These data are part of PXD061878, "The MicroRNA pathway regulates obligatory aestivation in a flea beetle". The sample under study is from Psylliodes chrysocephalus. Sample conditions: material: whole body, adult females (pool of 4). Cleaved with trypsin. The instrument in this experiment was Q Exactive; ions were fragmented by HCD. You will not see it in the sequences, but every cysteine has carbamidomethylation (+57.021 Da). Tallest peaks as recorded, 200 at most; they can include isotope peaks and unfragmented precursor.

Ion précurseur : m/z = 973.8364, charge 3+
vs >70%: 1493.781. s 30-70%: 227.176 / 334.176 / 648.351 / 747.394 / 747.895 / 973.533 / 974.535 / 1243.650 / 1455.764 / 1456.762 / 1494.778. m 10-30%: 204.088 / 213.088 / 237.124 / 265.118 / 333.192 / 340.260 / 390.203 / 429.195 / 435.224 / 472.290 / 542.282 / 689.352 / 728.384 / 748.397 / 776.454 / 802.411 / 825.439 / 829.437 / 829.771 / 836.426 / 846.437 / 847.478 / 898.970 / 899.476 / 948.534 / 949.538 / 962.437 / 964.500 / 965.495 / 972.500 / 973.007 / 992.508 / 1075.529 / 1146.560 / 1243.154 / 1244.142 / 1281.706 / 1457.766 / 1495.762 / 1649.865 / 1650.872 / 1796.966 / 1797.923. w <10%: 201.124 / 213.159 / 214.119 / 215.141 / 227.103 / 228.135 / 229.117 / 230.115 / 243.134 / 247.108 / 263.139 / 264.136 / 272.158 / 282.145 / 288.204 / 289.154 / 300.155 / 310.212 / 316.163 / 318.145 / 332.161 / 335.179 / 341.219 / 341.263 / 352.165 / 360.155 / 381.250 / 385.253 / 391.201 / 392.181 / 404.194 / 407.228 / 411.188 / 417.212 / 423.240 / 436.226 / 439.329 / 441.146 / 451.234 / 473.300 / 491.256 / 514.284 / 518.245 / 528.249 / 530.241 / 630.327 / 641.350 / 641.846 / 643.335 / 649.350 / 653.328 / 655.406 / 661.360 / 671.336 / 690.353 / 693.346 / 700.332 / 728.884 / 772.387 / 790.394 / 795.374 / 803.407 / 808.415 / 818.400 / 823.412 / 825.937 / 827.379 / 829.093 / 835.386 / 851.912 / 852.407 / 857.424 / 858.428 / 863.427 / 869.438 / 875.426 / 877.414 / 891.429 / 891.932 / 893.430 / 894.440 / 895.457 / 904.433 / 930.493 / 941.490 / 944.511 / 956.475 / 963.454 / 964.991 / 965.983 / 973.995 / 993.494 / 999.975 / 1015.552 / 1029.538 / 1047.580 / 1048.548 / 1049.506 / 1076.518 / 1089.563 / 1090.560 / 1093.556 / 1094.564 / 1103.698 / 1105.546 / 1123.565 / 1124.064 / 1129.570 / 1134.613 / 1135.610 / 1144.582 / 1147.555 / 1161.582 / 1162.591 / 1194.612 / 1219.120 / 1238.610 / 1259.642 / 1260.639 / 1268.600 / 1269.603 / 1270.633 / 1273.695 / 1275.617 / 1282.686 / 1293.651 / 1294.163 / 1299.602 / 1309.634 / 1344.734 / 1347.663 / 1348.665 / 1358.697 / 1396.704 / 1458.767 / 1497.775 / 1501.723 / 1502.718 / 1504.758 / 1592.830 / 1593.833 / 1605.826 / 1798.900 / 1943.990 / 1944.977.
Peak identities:
- y(2), 333.192
- y(5), 648.351
- y(6), 776.454
- y(7), 847.478
- y(8), 948.534
- y(9), 1047.580
- y(10), 1134.613
- y(11), 1281.706
- y(11)²⁺, 641.350
- y(12), 1396.704
- y(13), 1493.781
- y(13)²⁺, 747.394
- y(14), 1592.830
- y(15), 1649.865
- y(15)²⁺, 825.439
- y(16), 1796.966
- y(16)²⁺, 898.970
- y(17), 1943.990
- y(19)²⁺, 1093.556
- y(21)²⁺, 1194.612
- y(22)²⁺, 1243.154
- y(23)²⁺, 1293.651
- b(3), 334.176
- b(4), 435.224
- b(8), 863.427
- b(10), 1123.565
- b(11), 1270.633
- b(3)-H2O, 316.163
- b(4)-H2O, 417.212
- b(10)-H2O, 1105.546
- b(12)-H2O, 1309.634
- a(4), 407.228
- internal-VTA, 272.158
- internal-TPT-H2O, 282.145
- internal-TPT, 300.155
- internal-FFG, 352.165
- internal-PDF, 360.155
- internal-ELF, 390.203
- internal-PTTE, 429.195
- internal-FFGV, 451.234
- internal-PTTEL, 542.282
- internal-PTTELF, 689.352
- b(3) 13C, 335.179
- b(4) 13C, 436.226
- y(11)²⁺ 13C, 641.846
- y(5) 13C, 649.350
- internal-PTTELF 13C, 690.353
- y(13)²⁺ 13C, 747.895
- y(13)²⁺ 13C2, 748.397
- y(15)²⁺ 13C, 825.937
- y(16)²⁺ 13C, 899.476
- y(8) 13C, 949.538
- y(10) 13C, 1135.610
- y(22)²⁺ 13C, 1243.650
- y(22)²⁺ 13C2, 1244.142
- y(23)²⁺ 13C, 1294.163
- y(13) 13C, 1494.778
- y(14) 13C, 1593.833
- y(15) 13C, 1650.872
Peptide: AVYTPTTELFFGVPDFSVTAKPFAWK [99%]
Molecular formula: C143H203N29O37
Theoretical neutral mass: 2918.4895 Da
Matched intensity: 44%
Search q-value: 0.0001
Organism: Psylliodes chrysocephalus
Precursor neutral mass: 2918.487 Da